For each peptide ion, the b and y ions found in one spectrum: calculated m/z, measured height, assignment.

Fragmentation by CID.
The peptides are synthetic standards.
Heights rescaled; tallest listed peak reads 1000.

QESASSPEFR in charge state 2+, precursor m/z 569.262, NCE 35
Ion at 1009.458, int. 30 "y9";
Ion at 963.405, int. 20 "b9";
Ion at 880.416, int. 290 "y8";
Ion at 816.337, int. 60 "b8";
Ion at 793.384, int. 110 "y7";
Ion at 722.347, int. 1000 "y6";
Ion at 687.294, int. 70 "b7";
Ion at 635.315, int. 500 "y5";
Ion at 590.242, int. 30 "b6";
Ion at 548.283, int. 830 "y4";
Ion at 505.233, int. 50 "y9++";
Ion at 503.210, int. 70 "b5";
Ion at 451.230, int. 40 "y3";
Ion at 440.712, int. 70 "y8++";
Ion at 416.178, int. 110 "b4";
Ion at 397.196, int. 20 "y7++";
Ion at 345.140, int. 40 "b3";
Ion at 322.187, int. 200 "y2";
Ion at 258.108, int. 100 "b2";
Ion at 175.119, int. 30 "y1"

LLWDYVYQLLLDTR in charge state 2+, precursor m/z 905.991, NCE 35
Ion at 1636.862, int. 30 "b13";
Ion at 1535.814, int. 190 "b12";
Ion at 1420.787, int. 550 "b11";
Ion at 1398.726, int. 150 "y11";
Ion at 1307.703, int. 970 "b10";
Ion at 1283.699, int. 300 "y10";
Ion at 1194.619, int. 430 "b9";
Ion at 1120.636, int. 290 "y9";
Ion at 1081.535, int. 200 "b8";
Ion at 1021.568, int. 1000 "y8";
Ion at 953.477, int. 220 "b7";
Ion at 858.504, int. 380 "y7";
Ion at 792.906, int. 570 "y12++";
Ion at 790.413, int. 440 "b6";
Ion at 730.446, int. 310 "y6";
Ion at 691.345, int. 190 "b5";
Ion at 642.353, int. 20 "y10++";
Ion at 617.362, int. 670 "y5";
Ion at 560.822, int. 20 "y9++";
Ion at 528.282, int. 120 "b4";
Ion at 511.287, int. 20 "y8++";
Ion at 504.278, int. 650 "y4";
Ion at 413.255, int. 40 "b3";
Ion at 391.194, int. 510 "y3";
Ion at 276.167, int. 410 "y2"

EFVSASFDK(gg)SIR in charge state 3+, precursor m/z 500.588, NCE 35
Ion at 732.400, int. 20 "y5";
Ion at 612.323, int. 140 "y10++";
Ion at 606.780, int. 20 "b10++";
Ion at 563.264, int. 1000 "b9++";
Ion at 519.272, int. 340 "y8++";
Ion at 483.754, int. 680 "y7++";
Ion at 440.238, int. 160 "y6++";
Ion at 376.187, int. 10 "b3";
Ion at 375.235, int. 70 "y3";
Ion at 366.704, int. 80 "y5++";
Ion at 309.190, int. 60 "y4++";
Ion at 288.203, int. 20 "y2"

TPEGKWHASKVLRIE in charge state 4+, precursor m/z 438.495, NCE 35
Ion at 712.412, int. 20 "y12++";
Ion at 629.398, int. 30 "y5";
Ion at 619.854, int. 30 "y10++";
Ion at 561.788, int. 30 "b10++";
Ion at 550.642, int. 470 "y14+++";
Ion at 535.307, int. 20 "b14+++";
Ion at 530.330, int. 90 "y4";
Ion at 526.814, int. 30 "y9++";
Ion at 518.291, int. 210 "y13+++";
Ion at 497.741, int. 20 "b9++";
Ion at 475.277, int. 160 "y12+++";
Ion at 458.285, int. 50 "y8++";
Ion at 422.766, int. 40 "y7++";
Ion at 418.706, int. 20 "b7++";
Ion at 417.246, int. 30 "y3";
Ion at 413.572, int. 1000 "y10+++";
Ion at 407.884, int. 30 "b11+++";
Ion at 385.172, int. 50 "b4";
Ion at 374.861, int. 20 "b10+++";
Ion at 351.545, int. 20 "y9+++";
Ion at 315.203, int. 50 "y5++";
Ion at 199.108, int. 30 "b2"